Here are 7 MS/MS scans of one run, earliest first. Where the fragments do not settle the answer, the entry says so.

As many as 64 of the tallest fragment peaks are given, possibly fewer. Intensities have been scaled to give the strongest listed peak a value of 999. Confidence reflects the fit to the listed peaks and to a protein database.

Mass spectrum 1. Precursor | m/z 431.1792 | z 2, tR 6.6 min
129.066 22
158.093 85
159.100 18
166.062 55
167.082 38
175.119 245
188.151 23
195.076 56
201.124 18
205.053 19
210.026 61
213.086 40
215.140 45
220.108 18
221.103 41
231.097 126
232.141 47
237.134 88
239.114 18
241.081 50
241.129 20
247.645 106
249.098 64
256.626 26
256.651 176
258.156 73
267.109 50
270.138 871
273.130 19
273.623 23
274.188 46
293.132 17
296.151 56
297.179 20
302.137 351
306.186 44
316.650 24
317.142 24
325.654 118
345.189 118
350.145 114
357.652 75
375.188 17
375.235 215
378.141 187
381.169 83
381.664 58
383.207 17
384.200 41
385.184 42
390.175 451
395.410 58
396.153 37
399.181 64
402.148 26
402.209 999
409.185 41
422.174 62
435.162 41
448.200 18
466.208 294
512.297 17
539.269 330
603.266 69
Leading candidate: EEHGSM(+15.99)R (prob. 95%)
PTMs: oxidation on M6
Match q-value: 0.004
Termini: one end was not made by the enzyme
Order taken from the database: S5-M6
Ions assigned: y4-CH4SO 402.209 | y5-CH4SO^2 270.138 | y5^2 302.137 | y5-CH4SO 539.269 | y4 466.208 | y1 175.119 | b3-H2O 378.141 | a2 231.097 | y3-CH4SO 345.189 | y1-NH3 158.093 | y6-H2O^2 357.652 | y2-CH4SO 258.156 | y5 603.266 | precursor-CH4SO^2 399.181 | precursor-H2O^2 422.174 | b2-H2O 241.081 | b4-H2O 435.162 | y3 409.185 | b3 396.153 | y4-H2O 448.200 | y5-H2O^2 293.132

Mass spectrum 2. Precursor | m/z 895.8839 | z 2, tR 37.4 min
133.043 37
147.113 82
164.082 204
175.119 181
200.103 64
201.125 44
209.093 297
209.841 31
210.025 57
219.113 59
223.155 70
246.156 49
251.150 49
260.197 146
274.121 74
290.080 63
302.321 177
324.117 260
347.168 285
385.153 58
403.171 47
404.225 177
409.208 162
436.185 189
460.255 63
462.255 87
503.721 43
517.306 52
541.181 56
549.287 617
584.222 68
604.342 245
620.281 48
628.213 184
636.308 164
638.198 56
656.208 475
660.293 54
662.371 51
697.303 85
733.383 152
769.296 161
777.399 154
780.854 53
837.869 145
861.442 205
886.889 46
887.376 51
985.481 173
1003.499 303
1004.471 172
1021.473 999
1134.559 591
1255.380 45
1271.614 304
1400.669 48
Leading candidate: N(+0.98)GGC(+57.02)EHIC(+57.02)QESLGTAR selected as M+1 (prob. 90%)
PTMs: deamidation on N1, carbamidomethylation on C4 and carbamidomethylation on C8
Order taken from the database: G13-T14
Ions assigned: y9 1021.473 | y10 1134.559 | b6 656.208 | y11 1271.614 | y6 604.342 | y8 861.442 | a6 628.213 | y1 175.119 | y4 404.225 | y11^2 636.308 | b7 769.296 | y7 733.383 | y15^2 837.869 | internal-IC(+57.02) 274.121 | internal-HI-CO 223.155 | internal-C(+57.02)E 290.080 | b6-H2O 638.198 | y13^2 780.854 | y5 517.306 | internal-HI 251.150 | y2 246.156 | y12 1400.669 | internal-SL 201.125 | imm(C(cam)) 133.043

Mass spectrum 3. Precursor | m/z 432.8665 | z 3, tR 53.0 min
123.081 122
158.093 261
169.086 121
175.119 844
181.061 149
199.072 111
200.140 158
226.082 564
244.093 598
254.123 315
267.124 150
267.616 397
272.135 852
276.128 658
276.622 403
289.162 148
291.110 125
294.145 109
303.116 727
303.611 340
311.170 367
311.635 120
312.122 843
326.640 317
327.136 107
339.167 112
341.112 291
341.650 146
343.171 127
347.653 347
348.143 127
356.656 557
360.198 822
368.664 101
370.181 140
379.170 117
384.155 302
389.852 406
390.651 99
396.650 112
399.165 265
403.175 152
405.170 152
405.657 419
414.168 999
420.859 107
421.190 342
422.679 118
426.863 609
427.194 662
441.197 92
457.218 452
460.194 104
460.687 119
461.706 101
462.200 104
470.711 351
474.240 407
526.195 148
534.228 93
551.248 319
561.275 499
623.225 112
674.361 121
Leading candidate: ENIIDLSNANR and a calcium ion in place of two protons (+37.947 Da), position not fixed by the fragments (prob. 90%)
Ions assigned: y7^2 414.168 | y2-NH3 272.135 | y1 175.119 | y3 360.198 | precursor-NH3^3 427.194 | precursor-H2O^3 426.863 | b2 244.093 | b2-H2O 226.082 | y5 561.275 | y4-NH3 457.218 | y7-NH3^2 405.657 | y4 474.240 | y10^3 389.852 | y8^2 470.711 | y1-NH3 158.093 | y7-H2O^2 405.170 | y2 289.162 | y3-NH3 343.171 | y6 674.361 | b5 623.225 | b3-H2O 339.167 | y8-NH3^2 462.200 | y8-H2O^2 461.706

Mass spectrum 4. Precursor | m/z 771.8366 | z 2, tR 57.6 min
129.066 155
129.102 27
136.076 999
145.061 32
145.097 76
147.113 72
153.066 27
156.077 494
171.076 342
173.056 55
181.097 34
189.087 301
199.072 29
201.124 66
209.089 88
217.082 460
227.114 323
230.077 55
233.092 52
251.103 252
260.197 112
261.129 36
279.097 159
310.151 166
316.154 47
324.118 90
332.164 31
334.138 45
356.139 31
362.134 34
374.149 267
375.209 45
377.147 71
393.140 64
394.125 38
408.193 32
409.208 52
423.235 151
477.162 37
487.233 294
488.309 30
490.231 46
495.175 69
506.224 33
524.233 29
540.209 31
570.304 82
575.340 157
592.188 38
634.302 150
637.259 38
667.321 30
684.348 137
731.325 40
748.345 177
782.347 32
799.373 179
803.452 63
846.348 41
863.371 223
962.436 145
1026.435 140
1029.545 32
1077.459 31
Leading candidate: not identified

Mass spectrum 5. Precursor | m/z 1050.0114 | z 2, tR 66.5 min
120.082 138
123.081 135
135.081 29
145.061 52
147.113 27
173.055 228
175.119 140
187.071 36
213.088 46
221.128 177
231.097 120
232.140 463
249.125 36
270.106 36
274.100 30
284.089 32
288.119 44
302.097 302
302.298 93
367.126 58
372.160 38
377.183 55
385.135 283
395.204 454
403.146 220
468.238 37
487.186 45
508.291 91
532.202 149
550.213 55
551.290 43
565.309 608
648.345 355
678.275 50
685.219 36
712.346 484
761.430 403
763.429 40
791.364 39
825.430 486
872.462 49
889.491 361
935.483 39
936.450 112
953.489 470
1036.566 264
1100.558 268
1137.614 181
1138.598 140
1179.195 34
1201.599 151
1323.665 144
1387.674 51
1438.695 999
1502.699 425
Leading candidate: DGETFQLMGLYGREPDLR selected as M+2 (prob. 85%); or something unlisted (prob. 15%)
PTMs: none
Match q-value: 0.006
Order taken from the database: D1-G2, M8-L17
Ions assigned: y7-NH3 825.430 | b3 302.097 | b4-H2O 385.135 | b2 173.055 | b4 403.146 | b5-H2O 532.202 | y1 175.119 | imm(F) 120.082 | internal-TFQ 377.183 | b5 550.213 | a2 145.061 | b6 678.275 | internal-GET 288.119 | y9-NH3^2 551.290 | b7 791.364 | internal-GET-H2O 270.106 | b3-H2O 284.089 | a3 274.100

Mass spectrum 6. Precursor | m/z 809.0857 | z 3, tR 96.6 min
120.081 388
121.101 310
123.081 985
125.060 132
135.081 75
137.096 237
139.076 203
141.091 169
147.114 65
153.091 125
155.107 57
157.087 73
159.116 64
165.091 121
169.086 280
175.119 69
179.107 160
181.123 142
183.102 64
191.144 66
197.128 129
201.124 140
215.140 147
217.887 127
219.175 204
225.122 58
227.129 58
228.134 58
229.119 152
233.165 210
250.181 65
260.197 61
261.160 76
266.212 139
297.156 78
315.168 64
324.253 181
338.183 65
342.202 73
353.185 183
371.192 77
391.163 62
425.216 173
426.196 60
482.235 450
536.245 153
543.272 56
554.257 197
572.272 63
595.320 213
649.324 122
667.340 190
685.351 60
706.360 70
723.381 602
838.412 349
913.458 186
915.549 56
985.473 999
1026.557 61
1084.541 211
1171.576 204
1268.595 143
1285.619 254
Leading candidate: ELQNSIIDLLNSVFDQLGSYR selected as M+1 (prob. 99%)
PTMs: none
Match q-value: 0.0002
Order taken from the database: E1-Q3, N4-S5, I7-D8
Ions assigned: y8 985.473 | y6 723.381 | y4 482.235 | imm(F) 120.081 | y7 838.412 | y11 1285.619 | y5 595.320 | y9 1084.541 | y10 1171.576 | b5-H2O 554.257 | b6-H2O 667.340 | b8 913.458 | b3-H2O 353.185 | y3 425.216 | internal-ID 229.119 | a2 215.140 | y11-NH3 1268.595 | internal-SI 201.124 | internal-NSI-H2O 297.156 | b3 371.192 | internal-IID 342.202 | y6-NH3 706.360 | y1 175.119 | y2 338.183 | internal-NSI 315.168 | b5 572.272 | internal-FDQ 391.163 | b9 1026.557 | b6 685.351 | b2-H2O 225.122 | internal-LN 228.134

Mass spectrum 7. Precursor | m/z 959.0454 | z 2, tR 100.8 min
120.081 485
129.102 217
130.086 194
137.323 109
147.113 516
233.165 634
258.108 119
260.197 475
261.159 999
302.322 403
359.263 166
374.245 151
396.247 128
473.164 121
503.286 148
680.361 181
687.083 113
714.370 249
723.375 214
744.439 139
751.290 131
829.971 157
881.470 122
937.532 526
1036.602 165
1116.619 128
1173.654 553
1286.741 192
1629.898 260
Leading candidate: LFLEQIHVLENSLVLK plus a sodium ion in place of a proton (+21.982 Da), site not determined (prob. 90%)
Ions assigned: b2 261.159 | a2 233.165 | y10 1173.654 | y8 937.532 | y1 147.113 | imm(F) 120.081 | y2 260.197 | b12-H2O^2 714.370 | y1-H2O 129.102 | b12^2 723.375 | y1-NH3 130.086 | y11 1286.741 | y3 359.263 | y9 1036.602 | b3 374.245 | b4 503.286 | b6 744.439 | internal-EQ 258.108

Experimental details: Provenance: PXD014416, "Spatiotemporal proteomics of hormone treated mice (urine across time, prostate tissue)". Sampled organism(s): Mus musculus. Sample conditions: material: urine; treatment: untreated (before hormone pellet); time: 0 weeks. Enzymatic digestion was performed using trypsin. Data were collected with HCD fragmentation on Q Exactive.